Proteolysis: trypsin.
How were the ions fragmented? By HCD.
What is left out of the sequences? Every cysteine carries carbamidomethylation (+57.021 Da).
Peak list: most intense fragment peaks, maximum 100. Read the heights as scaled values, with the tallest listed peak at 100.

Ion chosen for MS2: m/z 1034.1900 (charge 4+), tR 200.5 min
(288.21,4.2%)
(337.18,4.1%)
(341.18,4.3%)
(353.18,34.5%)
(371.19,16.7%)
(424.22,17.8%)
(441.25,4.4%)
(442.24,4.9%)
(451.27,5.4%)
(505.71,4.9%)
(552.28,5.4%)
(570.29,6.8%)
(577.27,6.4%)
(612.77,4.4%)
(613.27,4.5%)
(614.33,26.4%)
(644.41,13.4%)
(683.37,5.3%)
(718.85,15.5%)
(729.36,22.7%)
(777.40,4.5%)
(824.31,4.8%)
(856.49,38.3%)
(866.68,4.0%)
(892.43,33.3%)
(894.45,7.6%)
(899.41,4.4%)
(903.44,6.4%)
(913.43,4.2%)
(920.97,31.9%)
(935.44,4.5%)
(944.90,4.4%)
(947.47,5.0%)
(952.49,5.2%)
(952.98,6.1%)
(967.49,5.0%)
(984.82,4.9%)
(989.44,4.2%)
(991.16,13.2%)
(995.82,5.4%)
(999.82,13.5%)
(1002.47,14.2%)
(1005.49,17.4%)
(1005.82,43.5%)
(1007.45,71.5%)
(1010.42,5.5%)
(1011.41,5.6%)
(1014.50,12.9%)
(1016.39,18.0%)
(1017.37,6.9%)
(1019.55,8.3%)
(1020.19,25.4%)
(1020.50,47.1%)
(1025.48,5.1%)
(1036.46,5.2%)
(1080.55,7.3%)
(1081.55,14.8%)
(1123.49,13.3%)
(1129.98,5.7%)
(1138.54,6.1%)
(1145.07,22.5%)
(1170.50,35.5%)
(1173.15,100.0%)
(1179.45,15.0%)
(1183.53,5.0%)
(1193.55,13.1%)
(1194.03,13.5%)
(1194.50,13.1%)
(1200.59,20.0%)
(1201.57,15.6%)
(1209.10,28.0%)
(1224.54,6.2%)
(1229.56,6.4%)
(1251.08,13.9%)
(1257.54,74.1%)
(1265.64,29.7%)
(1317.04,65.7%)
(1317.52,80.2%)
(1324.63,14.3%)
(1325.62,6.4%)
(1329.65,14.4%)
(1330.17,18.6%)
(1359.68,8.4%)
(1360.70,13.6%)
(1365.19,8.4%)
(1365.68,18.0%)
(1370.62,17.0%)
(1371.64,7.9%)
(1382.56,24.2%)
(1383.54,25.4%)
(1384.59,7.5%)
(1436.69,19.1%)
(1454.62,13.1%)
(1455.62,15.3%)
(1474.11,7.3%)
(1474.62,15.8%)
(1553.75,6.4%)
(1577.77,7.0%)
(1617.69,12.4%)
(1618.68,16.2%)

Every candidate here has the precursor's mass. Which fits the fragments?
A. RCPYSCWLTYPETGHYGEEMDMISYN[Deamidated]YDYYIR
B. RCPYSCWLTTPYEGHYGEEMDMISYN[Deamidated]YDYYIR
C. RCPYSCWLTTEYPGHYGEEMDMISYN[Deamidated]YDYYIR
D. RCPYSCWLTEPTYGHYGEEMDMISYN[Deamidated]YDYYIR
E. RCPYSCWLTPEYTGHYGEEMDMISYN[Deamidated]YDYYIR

Chosen: C (RCPYSCWLTTEYPGHYGEEMDMISYN[Deamidated]YDYYIR). Count of matched b and y ions: 19 for A, 19 for B, 21 for C, 19 for D and 19 for E.

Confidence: fairly confident, 90%
Assigned peaks:
- y2, 288.21
- y3, 451.27
- y4, 614.33
- y5, 729.36
- y6, 892.43
- y7, 1007.45
- y8, 1170.50
- y9, 1257.54
- y10, 1370.62
- y23^2, 1455.62
- b6, 824.31
- b7, 1010.42
- b7^2, 505.71
- b8, 1123.49
- b9, 1224.54
- b9^2, 612.77
- b11, 1454.62
- b12, 1617.69
- b16^2, 1036.46
- b21^2, 1317.04
- b22^2, 1382.56
- y7-H2O, 989.44
- b24-NH3^2, 1474.11
- b9^2 isotope, 613.27
- b7 isotope, 1011.41
- b24-NH3^2 isotope, 1474.62